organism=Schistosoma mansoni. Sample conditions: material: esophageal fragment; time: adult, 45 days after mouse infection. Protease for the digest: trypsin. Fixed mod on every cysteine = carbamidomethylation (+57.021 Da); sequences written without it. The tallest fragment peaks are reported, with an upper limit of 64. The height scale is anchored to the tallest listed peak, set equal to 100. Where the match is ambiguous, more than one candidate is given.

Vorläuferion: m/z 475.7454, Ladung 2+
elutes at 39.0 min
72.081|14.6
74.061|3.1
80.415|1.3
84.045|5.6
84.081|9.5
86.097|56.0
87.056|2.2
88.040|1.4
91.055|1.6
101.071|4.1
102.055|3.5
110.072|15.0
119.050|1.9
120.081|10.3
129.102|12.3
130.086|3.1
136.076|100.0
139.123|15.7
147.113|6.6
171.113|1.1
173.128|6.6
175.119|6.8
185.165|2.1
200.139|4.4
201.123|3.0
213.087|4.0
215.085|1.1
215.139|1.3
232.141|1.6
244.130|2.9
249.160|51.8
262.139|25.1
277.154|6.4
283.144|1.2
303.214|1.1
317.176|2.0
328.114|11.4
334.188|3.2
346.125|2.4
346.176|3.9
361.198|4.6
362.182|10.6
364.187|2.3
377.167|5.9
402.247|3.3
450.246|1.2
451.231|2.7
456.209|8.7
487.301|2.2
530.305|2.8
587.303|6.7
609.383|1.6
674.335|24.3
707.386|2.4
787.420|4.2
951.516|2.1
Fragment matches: 147.11: y(1) | 262.14: y(2) | 377.17: y(3) | 587.30: y(5) | 674.34: y(6) | 787.42: y(7) | 277.15: b(2) | 364.19: b(3) | 129.10: y(1)-H2O | 130.09: y(1)-NH3 | 244.13: y(2)-H2O | 456.21: y(4)-H2O | 346.18: b(3)-H2O | 249.16: a(2) | 173.13: int(LS-CO) | 201.12: int(LS) | 213.09: int(PD) | 328.11: int(PDD) | 84.08: imm. K-NH3 | 86.10: imm. L/I | 88.04: imm. D | 136.08: imm. Y
Match: YLSLPDDK [99%]
Molecular formula: C43H67N9O15; Theoretical neutral mass: 949.4757 Da; Mass error: +0.6 ppm; Share of listed intensity explained: 72%; Bonds covered: 6 of 7; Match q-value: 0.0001